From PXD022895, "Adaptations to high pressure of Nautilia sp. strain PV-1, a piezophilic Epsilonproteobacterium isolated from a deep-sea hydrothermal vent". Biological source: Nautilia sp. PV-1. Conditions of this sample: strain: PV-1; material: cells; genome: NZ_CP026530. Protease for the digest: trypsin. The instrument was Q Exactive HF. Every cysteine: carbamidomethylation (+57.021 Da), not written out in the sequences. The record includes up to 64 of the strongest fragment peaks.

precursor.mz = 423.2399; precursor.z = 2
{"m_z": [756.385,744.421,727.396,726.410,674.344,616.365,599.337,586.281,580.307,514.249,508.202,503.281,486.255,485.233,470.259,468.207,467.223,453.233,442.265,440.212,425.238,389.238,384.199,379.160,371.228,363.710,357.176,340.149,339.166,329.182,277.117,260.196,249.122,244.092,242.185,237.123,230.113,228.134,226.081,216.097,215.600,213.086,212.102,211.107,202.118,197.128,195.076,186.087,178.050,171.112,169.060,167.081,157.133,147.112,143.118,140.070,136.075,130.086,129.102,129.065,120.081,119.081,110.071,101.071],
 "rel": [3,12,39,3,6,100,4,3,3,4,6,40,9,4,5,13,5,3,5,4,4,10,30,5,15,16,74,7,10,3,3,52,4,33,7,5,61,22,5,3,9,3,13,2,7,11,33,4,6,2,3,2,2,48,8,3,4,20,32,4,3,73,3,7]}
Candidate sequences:
* TQINEIK (99%)
PTMs: none
Calculated monoisotopic mass: 844.4654 Da
Precursor error: -0.2 ppm
Cleavages seen: 6 of 6
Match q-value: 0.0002
From protein: Methyl-accepting chemotaxis sensory transducer (NAMH_0537, B9L8J5)
Neutral mass: 844.465 Da
Stretches of unproven order: none
Explained peaks: immonium Q (101.071); y1-H2O (129.102); y1-NH3 (130.086); y1 (147.112); a2 (202.118); b2-H2O (212.102); b2-NH3 (213.086); internal NE-CO (216.097); internal NE-H2O (226.081); internal IN (228.134); b2 (230.113); y2-H2O (242.185); internal NE (244.092); y2 (260.196); internal INE-H2O (339.166); internal INE (357.176); y6-H2O++ (363.710); y3-H2O (371.228); y3 (389.238); b4-NH3 (440.212); internal INEI (470.259); internal QINE (485.233); y4-NH3 (486.255); y4 (503.281); b5 (586.281); y5-NH3 (599.337); y5 (616.365); y6-H2O (726.410); y6-NH3 (727.396); y6 (744.421)